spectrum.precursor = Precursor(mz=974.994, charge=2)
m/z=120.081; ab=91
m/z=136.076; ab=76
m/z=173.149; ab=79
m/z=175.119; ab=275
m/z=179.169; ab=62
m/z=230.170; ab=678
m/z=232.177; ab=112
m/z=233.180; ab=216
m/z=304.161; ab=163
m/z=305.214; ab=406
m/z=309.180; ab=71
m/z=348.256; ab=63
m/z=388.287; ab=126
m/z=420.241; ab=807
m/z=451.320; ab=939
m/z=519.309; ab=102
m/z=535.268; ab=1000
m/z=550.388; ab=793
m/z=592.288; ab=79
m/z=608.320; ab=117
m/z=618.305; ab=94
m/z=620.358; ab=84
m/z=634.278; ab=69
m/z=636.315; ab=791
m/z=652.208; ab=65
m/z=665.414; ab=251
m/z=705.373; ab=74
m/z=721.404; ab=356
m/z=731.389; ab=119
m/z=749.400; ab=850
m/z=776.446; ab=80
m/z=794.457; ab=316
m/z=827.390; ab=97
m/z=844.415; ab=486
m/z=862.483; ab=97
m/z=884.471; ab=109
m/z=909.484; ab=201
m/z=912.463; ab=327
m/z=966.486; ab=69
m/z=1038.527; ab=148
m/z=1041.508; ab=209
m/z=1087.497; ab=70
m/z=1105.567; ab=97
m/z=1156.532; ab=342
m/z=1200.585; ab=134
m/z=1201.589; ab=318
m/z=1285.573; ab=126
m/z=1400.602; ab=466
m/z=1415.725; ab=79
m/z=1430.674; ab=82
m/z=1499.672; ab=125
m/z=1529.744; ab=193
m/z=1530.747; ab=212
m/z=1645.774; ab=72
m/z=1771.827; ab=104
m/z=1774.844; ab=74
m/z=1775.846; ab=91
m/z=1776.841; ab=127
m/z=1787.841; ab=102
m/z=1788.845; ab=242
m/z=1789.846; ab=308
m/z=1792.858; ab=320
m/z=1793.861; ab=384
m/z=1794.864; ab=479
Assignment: (tmtpro)-N(deam)VTELNEPLSNEER (0.99)
Modified residues: a TMTpro tag on the N-terminus and deamidation on N1
Chemical formula: C75[13C]7H134N20[15N]2O32
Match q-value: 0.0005
Precursor neutral mass: 1947.973 Da
Order not fixed by the main ion series: N6-E7, P8-L9, S10-E12
Peaks accounted for: 175.119 -> y1, 304.161 -> y2, 305.214 -> intact tag, 420.241 -> b1, 519.309 -> b2, 592.288 -> y10-NH3++, 620.358 -> b3, 634.278 -> y5, 721.404 -> a4, 731.389 -> b4-H2O, 749.400 -> b4, 827.390 -> y7-NH3, 844.415 -> y7, 862.483 -> b5, 966.486 -> parent-NH3++, 1087.497 -> y9, 1105.567 -> b7, 1200.585 -> y10, 1430.674 -> y12, 1529.744 -> y13, 1530.747 -> y13 isotope

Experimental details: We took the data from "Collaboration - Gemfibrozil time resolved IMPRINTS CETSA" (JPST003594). The sample comes from Homo sapiens. Experimental condition: strain: PC3; fraction: 17. Digestion enzyme: trypsin. For these measurements the instrument was Q Exactive and fragmentation was done by HCD.